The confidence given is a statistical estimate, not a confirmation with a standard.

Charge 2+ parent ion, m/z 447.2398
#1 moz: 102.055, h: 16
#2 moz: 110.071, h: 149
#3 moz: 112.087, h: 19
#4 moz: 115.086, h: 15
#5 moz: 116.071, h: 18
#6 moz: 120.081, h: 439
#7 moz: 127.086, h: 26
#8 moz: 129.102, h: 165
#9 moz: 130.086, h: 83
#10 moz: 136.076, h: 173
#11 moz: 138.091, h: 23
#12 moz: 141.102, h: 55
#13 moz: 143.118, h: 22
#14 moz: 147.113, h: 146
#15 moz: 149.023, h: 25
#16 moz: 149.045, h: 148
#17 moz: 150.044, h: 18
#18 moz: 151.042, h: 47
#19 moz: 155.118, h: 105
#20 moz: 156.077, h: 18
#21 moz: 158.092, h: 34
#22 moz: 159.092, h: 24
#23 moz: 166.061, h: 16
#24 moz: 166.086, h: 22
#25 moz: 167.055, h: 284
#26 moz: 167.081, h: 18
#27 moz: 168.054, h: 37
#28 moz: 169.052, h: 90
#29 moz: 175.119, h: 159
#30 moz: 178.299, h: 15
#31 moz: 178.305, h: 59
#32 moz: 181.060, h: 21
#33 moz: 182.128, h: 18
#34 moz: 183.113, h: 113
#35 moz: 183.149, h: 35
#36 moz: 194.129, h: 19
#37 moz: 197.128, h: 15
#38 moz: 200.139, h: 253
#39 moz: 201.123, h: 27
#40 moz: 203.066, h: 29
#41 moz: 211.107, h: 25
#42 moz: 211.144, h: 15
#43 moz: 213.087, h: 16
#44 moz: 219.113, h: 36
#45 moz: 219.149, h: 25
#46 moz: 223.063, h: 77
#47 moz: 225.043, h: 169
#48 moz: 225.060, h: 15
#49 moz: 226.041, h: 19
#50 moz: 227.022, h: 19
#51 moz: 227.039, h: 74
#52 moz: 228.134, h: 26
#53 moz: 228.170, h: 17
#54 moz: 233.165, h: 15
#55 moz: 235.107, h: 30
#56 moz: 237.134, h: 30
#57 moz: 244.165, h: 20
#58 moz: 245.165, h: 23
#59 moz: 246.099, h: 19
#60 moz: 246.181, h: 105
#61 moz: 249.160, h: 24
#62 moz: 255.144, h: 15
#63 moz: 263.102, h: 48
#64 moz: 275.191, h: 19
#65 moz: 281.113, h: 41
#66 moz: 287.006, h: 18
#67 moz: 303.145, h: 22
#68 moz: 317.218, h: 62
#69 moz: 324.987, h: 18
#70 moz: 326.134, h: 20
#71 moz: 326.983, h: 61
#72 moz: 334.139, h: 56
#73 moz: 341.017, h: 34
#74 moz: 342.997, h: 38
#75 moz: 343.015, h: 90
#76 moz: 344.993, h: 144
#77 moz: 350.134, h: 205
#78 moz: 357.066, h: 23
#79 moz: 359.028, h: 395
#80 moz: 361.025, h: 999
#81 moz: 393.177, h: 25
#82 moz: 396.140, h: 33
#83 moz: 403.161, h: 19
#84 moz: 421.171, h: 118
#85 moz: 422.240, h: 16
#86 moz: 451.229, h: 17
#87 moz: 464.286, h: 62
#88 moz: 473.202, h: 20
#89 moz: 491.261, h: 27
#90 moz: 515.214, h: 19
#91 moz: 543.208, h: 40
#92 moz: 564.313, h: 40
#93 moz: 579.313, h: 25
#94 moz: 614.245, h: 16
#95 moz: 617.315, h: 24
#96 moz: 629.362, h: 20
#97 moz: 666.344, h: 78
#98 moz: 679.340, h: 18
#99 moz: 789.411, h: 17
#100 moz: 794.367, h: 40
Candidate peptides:
1. NLSDFAVK - 99%
Calculated monoisotopic mass: 892.4654 Da; Precursor mass error: -0.4 ppm; Explained intensity: 22%; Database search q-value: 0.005; From protein: Uncharacterized protein (O3P69_000074, A0AAW0UU91); Observed mass: 892.465 Da
Fragment ions:
m/z 120.081: imm(F)
m/z 200.139: a2
m/z 129.102: y1-H2O
m/z 147.113: y1
m/z 246.181: y2
m/z 130.086: y1-NH3
m/z 666.344: y6
m/z 317.218: y3
m/z 464.286: y4
m/z 228.134: b2
m/z 579.313: y5
m/z 211.107: b2-NH3
m/z 228.170: y2-H2O

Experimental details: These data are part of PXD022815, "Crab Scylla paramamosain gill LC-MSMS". Sample: Scylla paramamosain. Enzyme: trypsin. The fragmentation method was HCD, and the measurements were made on Orbitrap Fusion Lumos.